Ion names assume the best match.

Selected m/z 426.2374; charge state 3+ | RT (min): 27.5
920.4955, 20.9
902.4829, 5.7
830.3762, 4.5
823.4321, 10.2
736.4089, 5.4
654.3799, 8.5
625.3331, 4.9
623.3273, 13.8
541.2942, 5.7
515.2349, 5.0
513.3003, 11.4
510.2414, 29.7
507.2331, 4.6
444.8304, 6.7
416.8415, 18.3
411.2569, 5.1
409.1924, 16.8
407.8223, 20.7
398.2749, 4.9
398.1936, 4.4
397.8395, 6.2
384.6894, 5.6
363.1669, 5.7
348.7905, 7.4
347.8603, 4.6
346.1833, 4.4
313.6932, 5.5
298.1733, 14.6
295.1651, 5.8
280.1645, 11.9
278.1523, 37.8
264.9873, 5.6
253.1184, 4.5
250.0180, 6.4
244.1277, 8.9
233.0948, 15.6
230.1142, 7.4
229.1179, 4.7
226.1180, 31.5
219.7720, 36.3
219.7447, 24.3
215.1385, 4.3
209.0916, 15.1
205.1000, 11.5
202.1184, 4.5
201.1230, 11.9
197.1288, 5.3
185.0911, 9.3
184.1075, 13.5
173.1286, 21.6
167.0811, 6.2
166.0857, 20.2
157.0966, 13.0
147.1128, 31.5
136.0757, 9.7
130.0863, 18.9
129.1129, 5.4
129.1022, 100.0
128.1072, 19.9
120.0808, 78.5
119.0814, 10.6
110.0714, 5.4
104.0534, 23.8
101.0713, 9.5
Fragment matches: {"147.1128": "y1", "278.1523": "y2", "409.1924": "y3", "205.1000": "y3(2+)", "510.2414": "y4", "623.3273": "y5", "736.4089": "y6", "823.4321": "y7", "920.4955": "y8", "229.1179": "b2", "541.2942": "b5", "654.3799": "b6", "129.1022": "y1-18", "130.0863": "y1-17", "902.4829": "y8-18", "201.1230": "a2", "513.3003": "a5", "280.1645": "internal PSL-18", "298.1733": "internal PSL", "411.2569": "internal PSLL", "104.0534": "imm. M"}
First choice: IDKPSLLTMMK (prob. 99%)
Mods: none | Chemical formula: C56H101N13O16S2 | Precursor error: -2.1 ppm | Measured neutral mass: 1275.690 Da

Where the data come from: Cleaved with trypsin. Data were collected with HCD fragmentation on Q Exactive HF.